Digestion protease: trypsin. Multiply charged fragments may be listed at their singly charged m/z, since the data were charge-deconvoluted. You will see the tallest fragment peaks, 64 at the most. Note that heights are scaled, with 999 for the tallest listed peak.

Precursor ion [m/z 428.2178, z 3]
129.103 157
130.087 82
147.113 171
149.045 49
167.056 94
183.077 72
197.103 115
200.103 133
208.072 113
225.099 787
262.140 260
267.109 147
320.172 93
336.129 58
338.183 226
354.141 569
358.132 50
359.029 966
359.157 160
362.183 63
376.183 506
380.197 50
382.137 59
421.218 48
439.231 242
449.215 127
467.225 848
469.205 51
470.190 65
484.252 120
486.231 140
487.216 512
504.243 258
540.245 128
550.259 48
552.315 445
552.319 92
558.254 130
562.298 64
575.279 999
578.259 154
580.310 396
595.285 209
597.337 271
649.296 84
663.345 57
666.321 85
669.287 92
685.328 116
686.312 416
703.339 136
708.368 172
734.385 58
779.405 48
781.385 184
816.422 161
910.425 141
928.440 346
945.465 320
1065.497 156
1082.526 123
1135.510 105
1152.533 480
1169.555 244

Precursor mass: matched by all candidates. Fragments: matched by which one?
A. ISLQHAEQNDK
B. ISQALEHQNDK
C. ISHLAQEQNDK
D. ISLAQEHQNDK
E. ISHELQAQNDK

Choice E, ISHELQAQNDK. b and y ions that find a matching peak: 7 for A, 7 for B, 9 for C, 7 for D and 15 for E.

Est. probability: 0.99
Fragment assignments: 147.113 [y1 +K]; 262.140 [y2 +D]; 376.183 [y3 +N]; 504.243 [y4 +Q]; 575.279 [y5 +A]; 703.339 [y6 +Q]; 816.422 [y7 +L]; 945.465 [y8 +E]; 1082.526 [y9 +H]; 1169.555 [y10 +S]; 338.183 [b3 +ISH]; 467.225 [b4 +E]; 580.310 [b5 +L]; 708.368 [b6 +Q]; 779.405 [b7 +A]; 129.103 [y1-H2O]; 130.087 [y1-NH3]; 359.157 [y3-NH3]; 486.231 [y4-H2O]; 487.216 [y4-NH3]; 558.254 [y5-NH3]; 685.328 [y6-H2O]; 686.312 [y6-NH3]; 928.440 [y8-NH3]; 1065.497 [y9-NH3]; 1152.533 [y10-NH3]; 320.172 [b3-H2O]; 449.215 [b4-H2O]; 562.298 [b5-H2O]; 439.231 [a4]; 552.315 [a5]; 197.103 [int. SH-CO]; 200.103 [int. QA]; 225.099 [int. SH]; 267.109 [int. HE]; 336.129 [int. SHE-H2O]; 354.141 [int. SHE]